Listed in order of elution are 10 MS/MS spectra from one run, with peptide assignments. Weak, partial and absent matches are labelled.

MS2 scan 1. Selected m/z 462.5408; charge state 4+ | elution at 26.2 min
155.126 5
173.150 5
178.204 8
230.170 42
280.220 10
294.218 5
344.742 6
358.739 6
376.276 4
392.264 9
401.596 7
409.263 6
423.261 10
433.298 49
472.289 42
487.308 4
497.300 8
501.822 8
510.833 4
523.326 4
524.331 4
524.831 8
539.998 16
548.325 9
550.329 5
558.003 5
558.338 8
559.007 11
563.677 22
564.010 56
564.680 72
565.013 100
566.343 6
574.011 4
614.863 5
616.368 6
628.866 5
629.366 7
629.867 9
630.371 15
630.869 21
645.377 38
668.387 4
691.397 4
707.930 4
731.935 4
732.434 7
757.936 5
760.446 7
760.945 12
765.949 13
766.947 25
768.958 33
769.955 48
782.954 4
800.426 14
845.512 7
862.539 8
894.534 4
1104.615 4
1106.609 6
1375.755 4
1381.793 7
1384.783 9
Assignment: [TMT6plex]-K[TMT6plex]EEK[TMT6plex]PN[Deamidated]GK[TMT6plex] (0.99)
Calculated mass: 1846.1335 Da; Cleavages seen: 7 of 7; Protein: Ribosome-binding protein 1 (Rrbp1, Q99PL5); Species: Mus musculus; Residues the ladder does not order: none
Identified fragments:
155.126 5 none
173.150 5 none
178.204 8 none
230.170 42 tag ion
280.220 10 none
294.218 5 b1^2+
344.742 6 none
358.739 6 b2^2+
376.276 4 y1
392.264 9 none
401.596 7 b4^3+
409.263 6 none
423.261 10 b3^2+
433.298 49 y2
472.289 42 b6^3+
487.308 4 none
497.300 8 none
501.822 8 y5^2+
510.833 4 none
523.326 4 none
524.331 4 none
524.831 8 none
539.998 16 none
548.325 9 y3
550.329 5 none
558.003 5 none
558.338 8 none
559.007 11 none
563.677 22 none
564.010 56 none
564.680 72 none
565.013 100 none
566.343 6 y6^2+
574.011 4 none
614.863 5 none
616.368 6 none
628.866 5 none
629.366 7 none
629.867 9 none
630.371 15 none
630.869 21 y7^2+
645.377 38 y4
668.387 4 none
691.397 4 none
707.930 4 b6^2+
731.935 4 none
732.434 7 none
757.936 5 none
760.446 7 none
760.945 12 none
765.949 13 none
766.947 25 none
768.958 33 none
769.955 48 none
782.954 4 none
800.426 14 none
845.512 7 b3
862.539 8 none
894.534 4 none
1104.615 4 none
1106.609 6 none
1375.755 4 none
1381.793 7 none
1384.783 9 none

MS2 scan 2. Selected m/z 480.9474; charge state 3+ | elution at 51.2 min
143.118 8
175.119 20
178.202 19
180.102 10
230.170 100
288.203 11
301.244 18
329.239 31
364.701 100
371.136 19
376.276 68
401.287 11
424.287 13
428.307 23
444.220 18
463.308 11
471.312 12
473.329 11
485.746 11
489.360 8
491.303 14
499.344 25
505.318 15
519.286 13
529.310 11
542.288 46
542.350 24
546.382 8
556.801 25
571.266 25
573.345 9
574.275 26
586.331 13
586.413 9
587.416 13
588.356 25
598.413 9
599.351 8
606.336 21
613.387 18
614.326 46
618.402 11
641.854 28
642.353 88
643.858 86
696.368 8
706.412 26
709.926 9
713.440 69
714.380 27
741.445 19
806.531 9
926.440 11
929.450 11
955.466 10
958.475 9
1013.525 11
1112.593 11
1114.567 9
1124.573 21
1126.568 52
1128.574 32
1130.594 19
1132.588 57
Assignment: [TMT6plex]-VVAVDC[Carbamidomethyl]GIK[TMT6plex] plus a sodium ion in place of a proton (+21.982 Da), site not determined (0.90)
Protein: Carbamoyl-phosphate synthase [ammonia], mitochondrial (Cps1, Q8C196); Species: Mus musculus
Identified fragments:
143.118 8 none
175.119 20 none
178.202 19 none
180.102 10 none
230.170 100 tag ion
288.203 11 none
301.244 18 a1
329.239 31 b1
364.701 100 none
371.136 19 none
376.276 68 y1
401.287 11 none
424.287 13 none
428.307 23 b2
444.220 18 none
463.308 11 none
471.312 12 none
473.329 11 none
485.746 11 none
489.360 8 y2
491.303 14 none
499.344 25 b3
505.318 15 none
519.286 13 none
529.310 11 none
542.288 46 none
542.350 24 none
546.382 8 y3
556.801 25 y8^2+
571.266 25 none
573.345 9 none
574.275 26 none
586.331 13 none
586.413 9 none
587.416 13 none
588.356 25 none
598.413 9 b4
599.351 8 none
606.336 21 none
613.387 18 none
614.326 46 none
618.402 11 none
641.854 28 none
642.353 88 none
643.858 86 none
696.368 8 none
706.412 26 y4
709.926 9 none
713.440 69 none
714.380 27 none
741.445 19 none
806.531 9 none
926.440 11 none
929.450 11 none
955.466 10 none
958.475 9 none
1013.525 11 y7
1112.593 11 y8
1114.567 9 none
1124.573 21 none
1126.568 52 none
1128.574 32 none
1130.594 19 none
1132.588 57 none

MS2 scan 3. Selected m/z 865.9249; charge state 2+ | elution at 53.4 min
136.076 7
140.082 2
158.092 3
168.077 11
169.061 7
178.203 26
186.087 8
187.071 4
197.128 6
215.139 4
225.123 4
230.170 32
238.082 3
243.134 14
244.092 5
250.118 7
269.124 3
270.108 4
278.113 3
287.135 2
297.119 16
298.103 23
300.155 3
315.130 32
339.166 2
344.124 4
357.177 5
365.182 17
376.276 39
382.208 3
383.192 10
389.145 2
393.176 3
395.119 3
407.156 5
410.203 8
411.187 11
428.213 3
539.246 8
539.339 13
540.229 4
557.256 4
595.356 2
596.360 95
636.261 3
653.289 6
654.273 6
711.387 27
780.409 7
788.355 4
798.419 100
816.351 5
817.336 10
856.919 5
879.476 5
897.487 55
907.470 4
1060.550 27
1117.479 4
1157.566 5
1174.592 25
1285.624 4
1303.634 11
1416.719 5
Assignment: QGELENYVSDGYK[TMT6plex] (0.99)
Calculated mass: 1729.8362 Da; Cleavages seen: 11 of 12; Protein: BAR/IMD domain-containing adapter protein 2 (Baiap2, Q8BKX1); Species: Mus musculus; Residues the ladder does not order: Q1-G2
Identified fragments:
136.076 7 immonium Y
140.082 2 none
158.092 3 a2
168.077 11 b2-18
169.061 7 b2-17
178.203 26 none
186.087 8 b2
187.071 4 int GE
197.128 6 none
215.139 4 int EL-28
225.123 4 int EL-18
230.170 32 tag ion
238.082 3 none
243.134 14 int EL
244.092 5 int EN
250.118 7 int NY-28
269.124 3 none
270.108 4 none
278.113 3 int NY
287.135 2 a3
297.119 16 b3-18
298.103 23 b3-17
300.155 3 int GEL
315.130 32 b3
339.166 2 int LEN-18
344.124 4 none
357.177 5 int LEN
365.182 17 none
376.276 39 y1
382.208 3 none
383.192 10 none
389.145 2 int ENY-18
393.176 3 none
395.119 3 none
407.156 5 int ENY
410.203 8 b4-18
411.187 11 b4-17
428.213 3 b4
539.246 8 b5-18
539.339 13 y2
540.229 4 b5-17
557.256 4 b5
595.356 2 none
596.360 95 y3
636.261 3 none
653.289 6 b6-18
654.273 6 b6-17
711.387 27 y4
780.409 7 y5-18
788.355 4 none
798.419 100 y5
816.351 5 b7-18
817.336 10 b7-17
856.919 5 precursor-18^2+
879.476 5 y6-18
897.487 55 y6
907.470 4 none
1060.550 27 y7
1117.479 4 b10-18
1157.566 5 y8-17
1174.592 25 y8
1285.624 4 y9-18
1303.634 11 y9
1416.719 5 y10

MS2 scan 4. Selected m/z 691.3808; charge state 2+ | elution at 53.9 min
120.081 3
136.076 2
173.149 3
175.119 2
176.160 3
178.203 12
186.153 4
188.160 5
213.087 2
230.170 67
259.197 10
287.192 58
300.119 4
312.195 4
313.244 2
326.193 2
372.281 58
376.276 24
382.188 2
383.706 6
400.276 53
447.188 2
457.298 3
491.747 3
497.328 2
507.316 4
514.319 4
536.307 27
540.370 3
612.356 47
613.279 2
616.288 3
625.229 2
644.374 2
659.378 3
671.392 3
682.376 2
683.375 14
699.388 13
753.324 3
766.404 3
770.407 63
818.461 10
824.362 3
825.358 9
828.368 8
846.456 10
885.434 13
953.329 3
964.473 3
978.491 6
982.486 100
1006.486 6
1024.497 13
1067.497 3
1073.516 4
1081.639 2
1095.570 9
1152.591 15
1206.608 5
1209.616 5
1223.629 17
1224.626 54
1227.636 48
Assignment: [TMT6plex]-GLPDSFC[Carbamidomethyl]K[TMT6plex] (0.99)
Calculated mass: 1380.7477 Da; Cleavages seen: 7 of 7; Protein: N-acetylglutamate synthase, mitochondrial (Nags, Q8R4H7); Species: Mus musculus; Residues the ladder does not order: none
Identified fragments:
120.081 3 immonium F
136.076 2 none
173.149 3 none
175.119 2 none
176.160 3 none
178.203 12 none
186.153 4 none
188.160 5 none
213.087 2 int PD
230.170 67 tag ion
259.197 10 a1
287.192 58 b1
300.119 4 int PDS
312.195 4 none
313.244 2 none
326.193 2 none
372.281 58 a2
376.276 24 y1
382.188 2 none
383.706 6 none
400.276 53 b2
447.188 2 int PDSF
457.298 3 none
491.747 3 y6^2+
497.328 2 b3
507.316 4 none
514.319 4 none
536.307 27 y2
540.370 3 none
612.356 47 b4
613.279 2 none
616.288 3 none
625.229 2 none
644.374 2 none
659.378 3 none
671.392 3 a5
682.376 2 precursor-18^2+
683.375 14 y3
699.388 13 b5
753.324 3 none
766.404 3 none
770.407 63 y4
818.461 10 a6
824.362 3 none
825.358 9 none
828.368 8 none
846.456 10 b6
885.434 13 y5
953.329 3 none
964.473 3 y6-18
978.491 6 a7
982.486 100 y6
1006.486 6 b7
1024.497 13 none
1067.497 3 none
1073.516 4 none
1081.639 2 none
1095.570 9 y7
1152.591 15 none
1206.608 5 none
1209.616 5 none
1223.629 17 none
1224.626 54 none
1227.636 48 none

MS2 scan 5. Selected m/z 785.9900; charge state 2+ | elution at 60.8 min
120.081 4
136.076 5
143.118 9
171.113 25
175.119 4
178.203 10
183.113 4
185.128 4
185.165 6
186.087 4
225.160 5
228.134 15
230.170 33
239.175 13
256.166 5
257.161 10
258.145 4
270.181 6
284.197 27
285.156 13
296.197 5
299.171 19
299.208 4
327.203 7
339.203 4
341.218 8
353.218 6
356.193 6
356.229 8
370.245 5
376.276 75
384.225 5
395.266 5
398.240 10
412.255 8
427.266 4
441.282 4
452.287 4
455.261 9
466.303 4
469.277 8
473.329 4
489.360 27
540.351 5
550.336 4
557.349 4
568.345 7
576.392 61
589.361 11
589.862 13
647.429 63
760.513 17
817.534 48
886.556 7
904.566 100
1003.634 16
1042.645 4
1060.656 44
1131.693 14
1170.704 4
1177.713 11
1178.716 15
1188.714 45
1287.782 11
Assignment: VAIVGAGVSGLASIK[TMT6plex] (0.99)
Calculated mass: 1569.9657 Da; Cleavages seen: 13 of 14; Residues the ladder does not order: V1-A2
Identified fragments:
120.081 4 none
136.076 5 none
143.118 9 a2
171.113 25 b2
175.119 4 none
178.203 10 none
183.113 4 none
185.128 4 int AI
185.165 6 none
186.087 4 int GAG
225.160 5 none
228.134 15 int VGA
230.170 33 tag ion
239.175 13 none
256.166 5 none
257.161 10 none
258.145 4 int SGL
270.181 6 int IVG
284.197 27 b3
285.156 13 int VGAG
296.197 5 none
299.171 19 none
299.208 4 none
327.203 7 none
339.203 4 none
341.218 8 int AIVG
353.218 6 none
356.193 6 none
356.229 8 none
370.245 5 none
376.276 75 y1
384.225 5 none
395.266 5 none
398.240 10 none
412.255 8 none
427.266 4 none
441.282 4 none
452.287 4 none
455.261 9 none
466.303 4 none
469.277 8 none
473.329 4 none
489.360 27 y2
540.351 5 a7
550.336 4 b7-18
557.349 4 y10-18^2+
568.345 7 b7
576.392 61 y3
589.361 11 none
589.862 13 none
647.429 63 y4
760.513 17 y5
817.534 48 y6
886.556 7 y7-18
904.566 100 y7
1003.634 16 y8
1042.645 4 y9-18
1060.656 44 y9
1131.693 14 y10
1170.704 4 y11-18
1177.713 11 none
1178.716 15 none
1188.714 45 y11
1287.782 11 y12

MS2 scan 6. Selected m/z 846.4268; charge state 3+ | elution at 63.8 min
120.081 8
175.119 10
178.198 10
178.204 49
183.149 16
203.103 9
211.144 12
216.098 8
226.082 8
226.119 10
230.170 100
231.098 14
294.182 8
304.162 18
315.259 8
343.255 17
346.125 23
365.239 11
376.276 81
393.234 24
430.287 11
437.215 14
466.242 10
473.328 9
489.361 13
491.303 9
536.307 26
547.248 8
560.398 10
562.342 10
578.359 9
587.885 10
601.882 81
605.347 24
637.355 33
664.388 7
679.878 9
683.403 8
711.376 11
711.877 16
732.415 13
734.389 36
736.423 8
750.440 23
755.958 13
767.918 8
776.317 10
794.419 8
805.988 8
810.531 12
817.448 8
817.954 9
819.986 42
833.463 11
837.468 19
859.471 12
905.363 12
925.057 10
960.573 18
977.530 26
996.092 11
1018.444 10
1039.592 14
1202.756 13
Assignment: TEDMISQLHTNLLGSM[Oxidation]LTC[Carbamidomethyl]K[TMT6plex] (0.50); alternatively TEDM[Oxidation]ISQLHTNLLGSMLTC[Carbamidomethyl]K[TMT6plex] (0.25)
The site of the modification is ambiguous.
Identified fragments for the leading candidate:
120.081 8 none
175.119 10 none
178.198 10 none
178.204 49 none
183.149 16 none
203.103 9 a2
211.144 12 none
216.098 8 none
226.082 8 none
226.119 10 none
230.170 100 tag ion
231.098 14 b2
294.182 8 none
304.162 18 none
315.259 8 none
343.255 17 none
346.125 23 b3
365.239 11 none
376.276 81 y1
393.234 24 none
430.287 11 none
437.215 14 none
466.242 10 none
473.328 9 none
489.361 13 none
491.303 9 none
536.307 26 y2
547.248 8 none
560.398 10 none
562.342 10 none
578.359 9 none
587.885 10 none
601.882 81 none
605.347 24 none
637.355 33 y3
664.388 7 none
679.878 9 none
683.403 8 none
711.376 11 none
711.877 16 none
732.415 13 none
734.389 36 none
736.423 8 none
750.440 23 y4
755.958 13 none
767.918 8 none
776.317 10 none
794.419 8 none
805.988 8 none
810.531 12 none
817.448 8 none
817.954 9 none
819.986 42 none
833.463 11 none
837.468 19 none
859.471 12 none
905.363 12 none
925.057 10 none
960.573 18 none
977.530 26 y7-64
996.092 11 none
1018.444 10 none
1039.592 14 none
1202.756 13 none

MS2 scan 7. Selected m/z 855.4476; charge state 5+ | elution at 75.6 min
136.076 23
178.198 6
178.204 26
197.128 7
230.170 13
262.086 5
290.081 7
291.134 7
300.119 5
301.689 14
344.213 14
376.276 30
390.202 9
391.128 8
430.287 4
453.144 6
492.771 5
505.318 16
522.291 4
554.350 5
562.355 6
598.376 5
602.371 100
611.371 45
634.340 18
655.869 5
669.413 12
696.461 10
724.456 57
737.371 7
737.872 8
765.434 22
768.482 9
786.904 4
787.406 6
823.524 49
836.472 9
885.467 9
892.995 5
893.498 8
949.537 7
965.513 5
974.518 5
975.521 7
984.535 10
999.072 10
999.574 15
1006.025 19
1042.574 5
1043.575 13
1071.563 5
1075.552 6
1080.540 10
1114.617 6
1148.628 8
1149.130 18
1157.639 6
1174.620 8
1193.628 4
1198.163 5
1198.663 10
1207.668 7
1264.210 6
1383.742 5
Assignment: [TMT6plex]-NPLGLVPVLENSQGHLVTESVITC[Carbamidomethyl]EYLDEAYPEK[TMT6plex] with an M+1 precursor (0.90); alternatively [TMT6plex]-NPLGLVPVLEN[Deamidated]SQGHLVTESVITC[Carbamidomethyl]EYLDEAYPEK[TMT6plex] (0.05)
Either deamidation, or the instrument picked a heavier isotope.
Calculated mass: 4271.2077 Da; Cleavages seen: 17 of 33; Protein: Glutathione S-transferase omega-1 (Gsto1, O09131); Species: Mus musculus; Residues the ladder does not order: P2-L3, P7-H15, T18-S20, V21-Y26
Identified fragments for the leading candidate:
136.076 23 immonium Y
178.198 6 none
178.204 26 none
197.128 7 int VP
230.170 13 tag ion
262.086 5 int TC[Carbamidomethyl]
290.081 7 int C[Carbamidomethyl]E
291.134 7 none
300.119 5 none
301.689 14 y3^2+
344.213 14 b1
376.276 30 y1
390.202 9 none
391.128 8 int TC[Carbamidomethyl]E
430.287 4 none
453.144 6 int C[Carbamidomethyl]EY
492.771 5 none
505.318 16 y2
522.291 4 none
554.350 5 b3
562.355 6 none
598.376 5 none
602.371 100 y3
611.371 45 b4
634.340 18 none
655.869 5 none
669.413 12 none
696.461 10 a5
724.456 57 b5
737.371 7 none
737.872 8 none
765.434 22 y4
768.482 9 none
786.904 4 none
787.406 6 none
823.524 49 b6
836.472 9 y5
885.467 9 none
892.995 5 b15^2+
893.498 8 b15^2+ 13C
949.537 7 b16^2+
965.513 5 y6
974.518 5 none
975.521 7 none
984.535 10 none
999.072 10 b17^2+
999.574 15 b17^2+ 13C
1006.025 19 none
1042.574 5 none
1043.575 13 none
1071.563 5 none
1075.552 6 none
1080.540 10 y7
1114.617 6 none
1148.628 8 b20-18^2+
1149.130 18 b20-17^2+
1157.639 6 b20^2+
1174.620 8 none
1193.628 4 y8
1198.163 5 b21-18^2+
1198.663 10 b21-17^2+
1207.668 7 none
1264.210 6 none
1383.742 5 none

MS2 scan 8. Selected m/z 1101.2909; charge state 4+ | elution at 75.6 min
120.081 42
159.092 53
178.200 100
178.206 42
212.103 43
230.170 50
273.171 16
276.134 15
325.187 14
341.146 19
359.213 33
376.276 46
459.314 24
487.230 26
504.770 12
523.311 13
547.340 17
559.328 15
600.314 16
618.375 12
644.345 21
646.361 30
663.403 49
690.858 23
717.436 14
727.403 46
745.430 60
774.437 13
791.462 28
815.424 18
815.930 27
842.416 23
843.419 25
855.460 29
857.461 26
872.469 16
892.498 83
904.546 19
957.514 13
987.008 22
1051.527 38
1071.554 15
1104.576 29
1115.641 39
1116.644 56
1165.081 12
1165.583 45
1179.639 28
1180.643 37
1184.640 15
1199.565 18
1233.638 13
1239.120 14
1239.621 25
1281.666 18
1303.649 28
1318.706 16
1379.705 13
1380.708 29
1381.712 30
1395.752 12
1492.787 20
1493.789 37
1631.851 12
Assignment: [TMT6plex]-EISSVFPDQFIHLGGDEVEFQC[Carbamidomethyl]WASNPNIQGFM[Oxidation]K[TMT6plex] with an M+1 precursor (0.90)
Calculated mass: 4400.1288 Da; Cleavages seen: 16 of 33; Protein: Beta-hexosaminidase subunit beta (Hexb, P20060); Species: Mus musculus; Residues the ladder does not order: I2-S3, P7-D8, Q9-F10, L13-E19, F20-A24, S25-N26, P27-I29, G31-F32
Identified fragments:
120.081 42 immonium F
159.092 53 immonium W
178.200 100 none
178.206 42 none
212.103 43 none
230.170 50 tag ion
273.171 16 none
276.134 15 none
325.187 14 int PNI
341.146 19 int PDQ
359.213 33 b1
376.276 46 y1
459.314 24 y2-64
487.230 26 none
504.770 12 none
523.311 13 y2
547.340 17 none
559.328 15 b3
600.314 16 none
618.375 12 none
644.345 21 none
646.361 30 b4
663.403 49 y4-64
690.858 23 y10^2+
717.436 14 a5
727.403 46 y4
745.430 60 b5
774.437 13 none
791.462 28 y5-64
815.424 18 b12^2+
815.930 27 b12^2+ 13C
842.416 23 none
843.419 25 none
855.460 29 y5
857.461 26 none
872.469 16 none
892.498 83 b6
904.546 19 y6-64
957.514 13 none
987.008 22 none
1051.527 38 none
1071.554 15 none
1104.576 29 b8
1115.641 39 y8-64
1116.644 56 y8-64 13C
1165.081 12 b19^2+
1165.583 45 b19^2+ 13C
1179.639 28 y8
1180.643 37 y8 13C
1184.640 15 none
1199.565 18 none
1233.638 13 none
1239.120 14 none
1239.621 25 none
1281.666 18 none
1303.649 28 none
1318.706 16 none
1379.705 13 b10
1380.708 29 y10
1381.712 30 y10 13C
1395.752 12 none
1492.787 20 b11
1493.789 37 b11 13C
1631.851 12 none

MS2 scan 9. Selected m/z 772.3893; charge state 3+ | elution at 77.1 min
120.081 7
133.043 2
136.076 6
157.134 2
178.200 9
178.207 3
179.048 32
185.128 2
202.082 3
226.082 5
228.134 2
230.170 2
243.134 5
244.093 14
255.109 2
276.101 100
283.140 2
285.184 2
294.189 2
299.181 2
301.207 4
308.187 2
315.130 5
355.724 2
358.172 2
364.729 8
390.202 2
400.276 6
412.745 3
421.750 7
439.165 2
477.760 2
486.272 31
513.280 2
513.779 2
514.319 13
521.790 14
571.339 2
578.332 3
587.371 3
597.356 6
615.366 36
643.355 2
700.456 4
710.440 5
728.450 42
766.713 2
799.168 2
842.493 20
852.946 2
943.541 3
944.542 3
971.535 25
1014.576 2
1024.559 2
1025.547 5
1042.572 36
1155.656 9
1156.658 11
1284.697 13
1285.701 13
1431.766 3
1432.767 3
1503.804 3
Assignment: no reliable match

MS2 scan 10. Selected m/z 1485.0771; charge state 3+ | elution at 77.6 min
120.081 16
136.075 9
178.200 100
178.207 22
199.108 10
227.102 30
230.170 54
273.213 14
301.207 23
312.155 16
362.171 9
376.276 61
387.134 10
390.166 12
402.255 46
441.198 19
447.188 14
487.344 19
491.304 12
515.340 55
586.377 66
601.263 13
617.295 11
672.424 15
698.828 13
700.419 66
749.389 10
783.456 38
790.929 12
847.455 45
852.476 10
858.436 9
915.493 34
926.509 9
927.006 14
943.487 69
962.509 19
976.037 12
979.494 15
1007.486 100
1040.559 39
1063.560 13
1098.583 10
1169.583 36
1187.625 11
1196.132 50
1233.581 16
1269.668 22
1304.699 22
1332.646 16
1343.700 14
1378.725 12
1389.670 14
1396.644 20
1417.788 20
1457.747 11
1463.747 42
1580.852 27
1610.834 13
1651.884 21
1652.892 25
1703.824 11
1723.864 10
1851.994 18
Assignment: [TMT6plex]-ATIANM[Oxidation]C[Carbamidomethyl]PEYGATAAFFPVDEVSIAYLLQTGREEDK[TMT6plex] with an M+1 precursor (0.99)
Calculated mass: 4451.2071 Da; Cleavages seen: 24 of 35; Protein: Cytoplasmic aconitate hydratase (Aco1, P28271); Species: Mus musculus; Residues the ladder does not order: P8-E9, G11-A14, A15-F16, P18-D20, S23-I24, L28-Q29, G31-R32
Identified fragments:
120.081 16 immonium F
136.075 9 immonium Y
178.200 100 none
178.207 22 none
199.108 10 int PE-28
227.102 30 int PE
230.170 54 tag ion
273.213 14 a1
301.207 23 b1
312.155 16 int PVD
362.171 9 none
376.276 61 y1
387.134 10 int C[Carbamidomethyl]PE
390.166 12 int PEY
402.255 46 b2
441.198 19 int PVDE
447.188 14 int PEYG
487.344 19 a3
491.304 12 y2
515.340 55 b3
586.377 66 b4
601.263 13 none
617.295 11 none
672.424 15 a5
698.828 13 none
700.419 66 b5
749.389 10 y4
783.456 38 b6-64
790.929 12 y11^2+
847.455 45 b6
852.476 10 none
858.436 9 none
915.493 34 none
926.509 9 y14^2+
927.006 14 y14^2+ 13C
943.487 69 b7-64
962.509 19 y6
976.037 12 y15^2+
979.494 15 a7
1007.486 100 b7
1040.559 39 y16^2+
1063.560 13 y7
1098.583 10 none
1169.583 36 b9-64
1187.625 11 y19-17^2+
1196.132 50 y19^2+
1233.581 16 b9
1269.668 22 y20^2+
1304.699 22 y9
1332.646 16 b10-64
1343.700 14 none
1378.725 12 y22^2+
1389.670 14 b11-64
1396.644 20 b10
1417.788 20 y10
1457.747 11 none
1463.747 42 none
1580.852 27 y11
1610.834 13 none
1651.884 21 y12
1652.892 25 y12 13C
1703.824 11 b15-64
1723.864 10 none
1851.994 18 y14

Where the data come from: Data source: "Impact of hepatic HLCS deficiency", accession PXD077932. Organism of origin: Mus musculus. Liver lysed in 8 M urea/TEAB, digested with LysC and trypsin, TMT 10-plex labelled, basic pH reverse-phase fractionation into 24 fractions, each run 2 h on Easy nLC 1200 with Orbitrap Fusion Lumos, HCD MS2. Sample conditions: run type: fraction series; material: liver; genotype: Hlcs floxed; time: 24 h fasted; tmt mix: eGFP-injected control and iCre-injected Hlcs liver knockout; fraction: 7. Protein cleavage by trypsin. MS2 spectra: HCD, acquired on Orbitrap Fusion Lumos.